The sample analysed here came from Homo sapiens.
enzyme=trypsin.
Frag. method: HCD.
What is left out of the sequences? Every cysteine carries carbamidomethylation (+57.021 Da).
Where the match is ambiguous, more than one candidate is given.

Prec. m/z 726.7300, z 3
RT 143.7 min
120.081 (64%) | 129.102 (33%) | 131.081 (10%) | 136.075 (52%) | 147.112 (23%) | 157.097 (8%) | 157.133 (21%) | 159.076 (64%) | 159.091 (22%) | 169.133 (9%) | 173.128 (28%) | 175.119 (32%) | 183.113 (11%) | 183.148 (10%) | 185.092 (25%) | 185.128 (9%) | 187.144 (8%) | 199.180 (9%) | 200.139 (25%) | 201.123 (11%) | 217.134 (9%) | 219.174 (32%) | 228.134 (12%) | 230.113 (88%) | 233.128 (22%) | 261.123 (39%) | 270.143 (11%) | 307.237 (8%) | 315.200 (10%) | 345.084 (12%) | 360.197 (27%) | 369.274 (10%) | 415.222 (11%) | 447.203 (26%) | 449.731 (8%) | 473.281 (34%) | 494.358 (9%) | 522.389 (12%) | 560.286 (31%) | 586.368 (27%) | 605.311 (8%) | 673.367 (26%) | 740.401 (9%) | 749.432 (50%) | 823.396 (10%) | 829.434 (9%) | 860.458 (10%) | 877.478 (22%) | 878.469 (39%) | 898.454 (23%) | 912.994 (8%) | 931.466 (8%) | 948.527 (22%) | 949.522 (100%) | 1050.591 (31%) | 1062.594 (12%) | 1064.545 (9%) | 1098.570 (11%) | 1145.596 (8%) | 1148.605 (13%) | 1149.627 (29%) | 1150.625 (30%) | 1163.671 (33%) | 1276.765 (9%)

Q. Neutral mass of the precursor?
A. The neutral mass is 2177.168 Da, from (m/z − 1.00728) × 3.

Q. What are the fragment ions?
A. {"175.119": "y1 +R", "360.197": "y3 +NA", "473.281": "y4 +I", "586.368": "y5 +L", "749.432": "y6 +Y", "878.469": "y7 +Q[+0.9840]", "949.522": "y8 +A", "1062.594": "y9 +L", "1149.627": "y10 +S", "228.134": "b2 +QV", "829.434": "b9", "860.458": "y17-NH3++", "740.401": "b8-H2O", "898.454": "b10-H2O", "1098.570": "b12-H2O", "200.139": "a2", "230.113": "int(SAA)", "136.075": "immonium Y", "1150.625": "y10 isotope"}

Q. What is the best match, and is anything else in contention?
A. QVTITGSAASISLAQ[+0.9840]YLINAR (0.99)

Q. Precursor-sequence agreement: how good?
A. That is an error of -0.5 ppm, since the calculated m/z is 726.7303.

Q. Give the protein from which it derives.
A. Poly(rC)-binding protein 1 (PCBP1, Q15365), residues 326 to 346.